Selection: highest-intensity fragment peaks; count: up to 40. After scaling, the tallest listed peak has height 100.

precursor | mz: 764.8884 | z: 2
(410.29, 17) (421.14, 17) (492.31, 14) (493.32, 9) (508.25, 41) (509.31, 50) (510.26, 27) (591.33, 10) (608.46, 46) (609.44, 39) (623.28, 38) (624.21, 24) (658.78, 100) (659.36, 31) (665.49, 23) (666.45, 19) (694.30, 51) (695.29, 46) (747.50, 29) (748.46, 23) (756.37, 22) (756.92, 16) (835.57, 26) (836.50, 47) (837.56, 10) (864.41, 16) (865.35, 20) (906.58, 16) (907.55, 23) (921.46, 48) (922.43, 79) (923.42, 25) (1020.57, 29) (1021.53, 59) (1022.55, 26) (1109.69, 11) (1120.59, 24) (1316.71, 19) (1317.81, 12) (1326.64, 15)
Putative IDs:
1. VNPVVVGVAADSGC[Carbamidomethyl]GK (high)
Mods: carbamidomethylation on C14; Theoretical neutral mass: 1527.7715 Da; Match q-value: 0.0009; Specificity: one end was not made by the enzyme; Stretches of unproven order: V1-N2, P3-V4, V8-A9, G13-K16
Annotated peaks: 421.14 y4, 508.25 y5 +S, 623.28 y6 +D, 694.30 y7 +A, 864.41 y9 +VA, 921.46 y10 +G, 1020.57 y11 +V, 658.78 y14²⁺ +PVV, 410.29 b4, 509.31 b5 +V, 608.46 b6 +V, 665.49 b7 +G, 835.57 b9 +VA, 906.58 b10 +A, 1021.53 b11 +D, 492.31 b5-NH3, 591.33 b6-NH3, 747.50 b8-NH3, 1022.55 b11 M+1

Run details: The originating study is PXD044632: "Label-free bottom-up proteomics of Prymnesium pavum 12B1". Sample source (organism): Prymnesium parvum. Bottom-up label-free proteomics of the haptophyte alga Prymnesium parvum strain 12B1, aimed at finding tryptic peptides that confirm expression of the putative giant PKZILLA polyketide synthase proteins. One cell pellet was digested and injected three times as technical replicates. Experimental condition: strain: 12B1; material: lyophilized cell pellet; extract: tryptic peptides (urea/SDS lysate). The peptides result from digestion with trypsin. The spectra come from Orbitrap Fusion, and fragmentation was by CID. Fragment tolerance: 0.5 m/z.